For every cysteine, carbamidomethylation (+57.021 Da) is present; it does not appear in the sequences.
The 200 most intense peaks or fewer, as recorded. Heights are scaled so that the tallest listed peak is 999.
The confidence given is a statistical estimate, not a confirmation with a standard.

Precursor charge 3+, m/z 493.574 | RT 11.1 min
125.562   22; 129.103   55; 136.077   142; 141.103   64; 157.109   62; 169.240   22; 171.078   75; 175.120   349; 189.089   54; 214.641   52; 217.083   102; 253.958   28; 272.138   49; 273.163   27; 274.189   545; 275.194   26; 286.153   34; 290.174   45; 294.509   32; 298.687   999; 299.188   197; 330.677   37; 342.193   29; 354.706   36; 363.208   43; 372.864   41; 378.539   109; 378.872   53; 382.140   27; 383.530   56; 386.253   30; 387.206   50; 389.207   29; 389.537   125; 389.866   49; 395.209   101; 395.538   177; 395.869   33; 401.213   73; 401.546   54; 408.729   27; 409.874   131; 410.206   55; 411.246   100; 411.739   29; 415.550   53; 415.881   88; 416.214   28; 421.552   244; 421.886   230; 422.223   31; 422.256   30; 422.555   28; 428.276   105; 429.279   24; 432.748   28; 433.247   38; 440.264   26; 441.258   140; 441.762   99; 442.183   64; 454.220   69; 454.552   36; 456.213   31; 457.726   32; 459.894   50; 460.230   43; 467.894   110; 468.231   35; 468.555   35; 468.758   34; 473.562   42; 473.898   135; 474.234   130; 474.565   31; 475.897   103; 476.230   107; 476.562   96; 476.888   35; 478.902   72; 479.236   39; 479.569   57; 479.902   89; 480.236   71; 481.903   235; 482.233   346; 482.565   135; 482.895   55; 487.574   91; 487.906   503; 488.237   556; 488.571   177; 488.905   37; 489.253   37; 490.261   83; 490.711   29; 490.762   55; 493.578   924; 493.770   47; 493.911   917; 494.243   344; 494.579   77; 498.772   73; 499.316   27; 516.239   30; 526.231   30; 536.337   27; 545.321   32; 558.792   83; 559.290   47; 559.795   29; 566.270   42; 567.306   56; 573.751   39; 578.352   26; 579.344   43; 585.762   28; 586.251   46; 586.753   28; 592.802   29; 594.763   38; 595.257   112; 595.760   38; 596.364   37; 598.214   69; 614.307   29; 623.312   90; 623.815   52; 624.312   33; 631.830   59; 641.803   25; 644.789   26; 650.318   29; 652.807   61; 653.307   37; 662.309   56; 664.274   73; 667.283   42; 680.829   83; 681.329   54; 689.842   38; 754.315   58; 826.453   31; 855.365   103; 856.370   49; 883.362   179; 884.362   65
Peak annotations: 175.120 y1; 428.276 y3; 214.641 y3 2+; 499.316 y4; 596.364 y5; 298.687 y5 2+; 363.208 y6 2+; 441.258 y7 2+; 498.772 y8 2+; 567.306 y9 2+; 378.539 y9 3+; 631.830 y10 2+; 421.552 y10 3+; 459.894 y11 3+; 217.083 b2; 598.214 b5; 754.315 b6; 883.362 b7; 442.183 b7 2+; 490.711 b8 2+; 526.231 b9 2+; 652.807 b11 2+; 157.109 y1-H2O; 411.246 y3-NH3; 579.344 y5-NH3; 290.174 y5-NH3 2+; 432.748 y7-NH3 2+; 490.261 y8-NH3 2+; 558.792 y9-NH3 2+; 623.312 y10-NH3 2+; 680.829 y11-NH3 2+; 189.089 a2; 855.365 a7; 487.574 precursor-H2O 3+; 487.906 precursor-NH3 3+; 493.578 precursor 3+; 382.140 internal DEH; 422.256 internal PAPR; 299.188 y5 2+ M+1; 378.872 y9 3+ M+1; 421.886 y10 3+ M+1; 422.223 y10 3+ M+2; 422.555 y10 3+ M+3; 429.279 y3 M+1; 441.762 y7 2+ M+1; 460.230 y11 3+ M+1; 488.237 precursor-NH3 3+ M+1; 488.571 precursor-NH3 3+ M+2; 488.905 precursor-NH3 3+ M+3; 490.762 y8-NH3 2+ M+1; 493.911 precursor 3+ M+1; 494.243 precursor 3+ M+2; 494.579 precursor 3+ M+3; 559.290 y9-NH3 2+ M+1; 559.795 y9-NH3 2+ M+2; 623.815 y10-NH3 2+ M+1; 624.312 y10-NH3 2+ M+2; 653.307 b11 2+ M+1; 681.329 y11-NH3 2+ M+1; 856.370 a7 M+1; 884.362 b7 M+1
Shortlist:
  TDEHDREPAPRR | 0.99
Theoretical neutral mass: 1477.7022 Da | Share of listed intensity explained: 60% | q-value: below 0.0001 | Order taken from the database: P10-R11

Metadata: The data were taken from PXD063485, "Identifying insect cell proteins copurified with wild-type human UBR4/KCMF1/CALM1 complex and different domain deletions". Taxon: Trichoplusia ni. Sample details: strain: High Five cells; material: purified recombinant human UBR4/KCMF1/CALM1 complex with copurified insect proteins; extract: HisTrap affinity and size-exclusion purification. Digestion protease: trypsin. Acquisition details: instrument Orbitrap Exploris 480, fragmentation HCD.